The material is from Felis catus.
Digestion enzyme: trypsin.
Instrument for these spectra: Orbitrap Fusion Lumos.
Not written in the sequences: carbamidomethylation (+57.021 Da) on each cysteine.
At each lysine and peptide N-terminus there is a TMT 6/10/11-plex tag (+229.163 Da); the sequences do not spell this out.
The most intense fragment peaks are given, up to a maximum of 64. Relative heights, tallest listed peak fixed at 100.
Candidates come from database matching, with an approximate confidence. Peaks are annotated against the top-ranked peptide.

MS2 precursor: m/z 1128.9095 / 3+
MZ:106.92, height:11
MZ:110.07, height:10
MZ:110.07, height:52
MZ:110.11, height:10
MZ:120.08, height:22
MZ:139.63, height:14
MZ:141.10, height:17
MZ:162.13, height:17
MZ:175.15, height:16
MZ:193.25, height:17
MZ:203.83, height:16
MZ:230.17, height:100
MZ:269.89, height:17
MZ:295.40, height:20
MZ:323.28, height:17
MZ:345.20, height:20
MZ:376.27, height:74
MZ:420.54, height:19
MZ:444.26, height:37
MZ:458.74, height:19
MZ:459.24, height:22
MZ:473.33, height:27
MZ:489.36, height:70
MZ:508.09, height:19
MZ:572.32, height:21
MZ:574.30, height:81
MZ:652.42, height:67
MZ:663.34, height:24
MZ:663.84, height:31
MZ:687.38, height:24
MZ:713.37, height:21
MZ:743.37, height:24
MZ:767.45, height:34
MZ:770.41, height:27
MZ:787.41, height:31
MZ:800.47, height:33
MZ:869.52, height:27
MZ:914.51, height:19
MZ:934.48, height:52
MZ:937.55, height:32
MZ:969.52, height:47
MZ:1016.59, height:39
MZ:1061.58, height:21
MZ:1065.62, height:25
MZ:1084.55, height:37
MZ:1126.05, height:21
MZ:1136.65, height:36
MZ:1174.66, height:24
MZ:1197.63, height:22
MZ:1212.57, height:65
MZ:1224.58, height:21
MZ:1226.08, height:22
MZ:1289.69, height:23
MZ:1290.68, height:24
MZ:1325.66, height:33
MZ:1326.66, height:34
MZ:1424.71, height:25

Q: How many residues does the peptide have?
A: Residue count: 26.

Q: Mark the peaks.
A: 110.07 Imm-H, 120.08 Imm-F, 230.17 whole tag, 345.20 b1, 376.27 y1, 444.26 b2, 489.36 y2, 572.32 b3, 652.42 y3, 767.45 y4, 787.41 b5, 934.48 b6, 937.55 y6, 1065.62 y7, 1136.65 y8, 1212.57 b8, 1224.58 b20 2+, 1325.66 b9, 1326.66 b9 M+1, 1424.71 b10

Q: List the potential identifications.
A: DVQNTFYDIVAEVGAMEHAQAVDYIK (99%)

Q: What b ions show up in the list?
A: b1, b2, b3, b5, b6, b8, b9, b10 and b20.

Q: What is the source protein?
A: NADPH--cytochrome P450 reductase (POR, A0ABI7WFJ3), residues 761 to 786.

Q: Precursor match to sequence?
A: The mass error is -1.4 ppm, as the calculated m/z is 1128.9111.

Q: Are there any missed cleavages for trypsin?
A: No missed sites.